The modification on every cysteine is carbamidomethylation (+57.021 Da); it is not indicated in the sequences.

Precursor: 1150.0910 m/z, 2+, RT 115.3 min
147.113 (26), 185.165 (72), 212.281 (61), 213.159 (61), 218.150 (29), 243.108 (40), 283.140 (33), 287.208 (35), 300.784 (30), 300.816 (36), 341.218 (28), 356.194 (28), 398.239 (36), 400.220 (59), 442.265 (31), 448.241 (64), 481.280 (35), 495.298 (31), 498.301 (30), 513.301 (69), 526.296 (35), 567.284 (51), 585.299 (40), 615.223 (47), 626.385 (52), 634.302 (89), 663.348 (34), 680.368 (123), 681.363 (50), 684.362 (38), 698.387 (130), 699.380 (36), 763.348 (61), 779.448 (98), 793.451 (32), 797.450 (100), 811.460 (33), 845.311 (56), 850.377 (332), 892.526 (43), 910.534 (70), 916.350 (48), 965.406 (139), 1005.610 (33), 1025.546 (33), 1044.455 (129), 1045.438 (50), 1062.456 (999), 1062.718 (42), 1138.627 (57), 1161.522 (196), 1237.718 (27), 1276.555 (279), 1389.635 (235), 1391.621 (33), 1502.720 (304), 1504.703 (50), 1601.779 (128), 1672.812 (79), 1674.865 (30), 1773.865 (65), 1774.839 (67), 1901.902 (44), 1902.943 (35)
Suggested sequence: LVGQGATAVLLDVPN(+0.98)SEGETEAK (confident)
Modified residues: deamidation on N15; Formula: C98H163N25O38; Matched intensity: 77%; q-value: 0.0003; Protein match: 3-hydroxyacyl-CoA dehydrogenase type-2 (Hsd17b10, O70351); Protein's organism: Rattus norvegicus; Neutral mass: 2298.167 Da; Stretches of unproven order: L1-V2, G3-Q4, G5-A6, G18-E19, T20-E21
Assigned peaks:
147.113 26 y1
185.165 72 a2
212.281 61 none
213.159 61 b2
218.150 29 y2
243.108 40 internal GQG
283.140 33 none
287.208 35 none
300.784 30 none
300.816 36 none
341.218 28 none
356.194 28 none
398.239 36 b4
400.220 59 none
442.265 31 none
448.241 64 y4
481.280 35 none
495.298 31 none
498.301 30 a6
513.301 69 none
526.296 35 b6
567.284 51 none
585.299 40 none
615.223 47 internal PN(+0.98)SEGE
626.385 52 none
634.302 89 y6
663.348 34 none
680.368 123 b8-H2O
681.363 50 b8-NH3
684.362 38 none
698.387 130 b8
699.380 36 none
763.348 61 y7
779.448 98 b9-H2O
793.451 32 none
797.450 100 b9
811.460 33 none
845.311 56 none
850.377 332 y8
892.526 43 b10-H2O
910.534 70 b10
916.350 48 none
965.406 139 y9
1005.610 33 b11-H2O
1025.546 33 none
1044.455 129 y10-H2O
1045.438 50 y10-NH3
1062.456 999 y10
1062.718 42 none
1138.627 57 none
1161.522 196 y11
1237.718 27 b13
1276.555 279 y12
1389.635 235 y13
1391.621 33 none
1502.720 304 y14
1504.703 50 none
1601.779 128 y15
1672.812 79 y16
1674.865 30 none
1773.865 65 y17
1774.839 67 none
1901.902 44 none
1902.943 35 none

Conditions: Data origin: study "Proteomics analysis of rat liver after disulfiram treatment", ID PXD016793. Origin (species): Rattus norvegicus. Sample details: strain: Sprague-Dawley; material: liver; treatment: none (standard diet alone); dose: 0 mg/kg body weight; medium: standard diet; time: 12 weeks. The enzyme used for digestion was trypsin. The mass spectrometer used was Q Exactive, with HCD as the fragmentation method.